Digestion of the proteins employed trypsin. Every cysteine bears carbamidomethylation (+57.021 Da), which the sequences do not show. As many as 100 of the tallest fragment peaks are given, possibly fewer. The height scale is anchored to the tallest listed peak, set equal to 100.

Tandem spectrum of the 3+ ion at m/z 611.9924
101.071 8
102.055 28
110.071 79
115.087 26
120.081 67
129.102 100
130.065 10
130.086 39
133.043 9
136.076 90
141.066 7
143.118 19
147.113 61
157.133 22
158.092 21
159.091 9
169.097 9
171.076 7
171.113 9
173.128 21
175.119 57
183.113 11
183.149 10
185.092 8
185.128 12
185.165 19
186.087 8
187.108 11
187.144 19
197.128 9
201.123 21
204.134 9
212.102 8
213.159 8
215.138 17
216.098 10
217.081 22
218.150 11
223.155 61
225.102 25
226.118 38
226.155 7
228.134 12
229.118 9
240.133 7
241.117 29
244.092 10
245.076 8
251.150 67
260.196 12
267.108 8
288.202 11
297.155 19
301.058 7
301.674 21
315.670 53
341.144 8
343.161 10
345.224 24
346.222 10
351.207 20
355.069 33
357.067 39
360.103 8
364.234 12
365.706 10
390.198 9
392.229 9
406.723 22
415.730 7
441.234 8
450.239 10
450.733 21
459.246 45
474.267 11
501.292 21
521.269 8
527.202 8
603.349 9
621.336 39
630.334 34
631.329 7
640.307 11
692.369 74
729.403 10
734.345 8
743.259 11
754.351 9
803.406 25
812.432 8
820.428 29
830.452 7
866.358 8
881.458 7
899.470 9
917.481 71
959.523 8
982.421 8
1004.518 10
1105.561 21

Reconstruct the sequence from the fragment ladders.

Precursor m/z 611.9924 at 3+ works out to 1832.955 Da neutral mass.

y series, C-terminal end first, starting from the mass of water plus a proton (19.018):
y1 175.119: +156.101 = R
y2 288.202: +113.083 = L/I
y3 345.224: +57.022 = G
y4 474.267: +129.043 = E
y5 621.336: +147.069 = F
y6 692.369: +71.033 = A
y7 820.428: +128.059 = Q
y9 1004.518: +184.090 = maybe P + S; order not shown
y10 1105.561: +101.043 = T
Gap between the last y ion and the whole peptide (MH+): 728.40 = a gap, not read here

b ladder (N-terminus first), start = proton (1.007):
b2 251.150: +250.143 = maybe H + L/I; order not shown
b3 364.234: +113.084 = L/I
b4 501.292: +137.058 = H
b5 630.334: +129.042 = E
b6 729.403: +99.069 = V
b7 830.452: +101.049 = T
b8 917.481: +87.029 = S

Joining the ladders at b 917.481 and y 820.428: 97.06 = P

Together the steps give [250.143]LHEVTSPQAFEGLR, with each open stretch written as its mass. L stands for leucine or isoleucine, which have the same mass.

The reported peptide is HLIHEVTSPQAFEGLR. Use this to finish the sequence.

HL weighs 250.143, for the gap of 250.143.
The whole peptide comes to 1832.953 Da, against 1832.955 measured.

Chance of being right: 99%
Labelled peaks: 110.07 -> immonium H, 692.37 -> y6, 917.48 -> b8, 251.15 -> b2, 120.08 -> immonium F, 223.16 -> a2, 175.12 -> y1, 315.67 -> b5²⁺, 459.25 -> b8²⁺, 621.34 -> y5, 226.12 -> internal-PQ, 630.33 -> b5, 820.43 -> y7, 102.06 -> immonium E, 803.41 -> y7-NH3, 345.22 -> y3, 406.72 -> b7-H2O²⁺, 1105.56 -> y10, 158.09 -> y1-NH3, 173.13 -> internal-VT-CO, 201.12 -> internal-VT, 450.73 -> y8-NH3²⁺, 501.29 -> b4, 297.16 -> internal-PQA, 143.12 -> internal-GL-CO, 364.23 -> b3, 474.27 -> y4, 183.11 -> internal-VT-H2O, 288.20 -> y2, 1004.52 -> y9, 346.22 -> b3-H2O, 729.40 -> b6, 450.24 -> b8-H2O²⁺, 229.12 -> internal-EV, 171.11 -> internal-GL, 899.47 -> b8-H2O, 101.07 -> immonium Q, 185.09 -> internal-SP, 267.11 -> internal-HE, 812.43 -> b7-H2O, 830.45 -> b7, 415.73 -> b7²⁺